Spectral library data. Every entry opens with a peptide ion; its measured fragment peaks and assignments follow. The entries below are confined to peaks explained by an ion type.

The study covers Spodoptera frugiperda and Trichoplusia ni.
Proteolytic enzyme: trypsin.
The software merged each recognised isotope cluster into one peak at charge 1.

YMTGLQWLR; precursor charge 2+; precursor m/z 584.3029
136.076	26	imm(Y)
175.119	8	y1+
267.117	40	a2+
288.201	4	y2+
295.112	8	b2+
474.286	5	y3+
493.760	3	y8-H2O++
602.341	16	y4+
715.429	4	y5+
772.445	29	y6+
873.494	100	y7+
986.534	3	y8-H2O+
1004.536	15	y8+
Certainty: confident

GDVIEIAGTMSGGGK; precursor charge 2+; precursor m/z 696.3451
185.165	4	internal VI-CO
213.160	4	internal VI
215.139	5	internal IE-CO
243.134	12	internal IE
244.129	6	a3+
272.124	45	b3+
318.178	11	y4+
342.201	10	internal VIE
357.214	6	a4+
385.210	11	b4+
405.209	19	y5+
486.257	8	a5+
496.239	5	b5-H2O+
514.253	26	b5+
536.250	14	y6+
627.334	5	b6+
637.299	14	y7+
676.307	6	y8-H2O+
694.320	90	y8+
747.347	7	y9-H2O+
765.357	100	y9+
878.440	71	y10+
989.467	14	y11-H2O+
1007.484	88	y11+
1120.566	14	y12+
Certainty: confident

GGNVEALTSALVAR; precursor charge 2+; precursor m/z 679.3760
175.119	7	y1+
229.094	30	b3+
229.119	3	internal VE
246.156	6	y2+
300.167	19	a4+
328.163	5	b4+
345.223	5	y3+
458.310	5	y4+
511.219	2	b6-NH3+
528.243	4	b6+
529.349	6	y5+
616.379	19	y6+
717.428	53	y7+
830.512	51	y8+
901.551	73	y9+
1012.574	7	y10-H2O+
1030.590	100	y10+
1129.668	6	y11+
Certainty: confident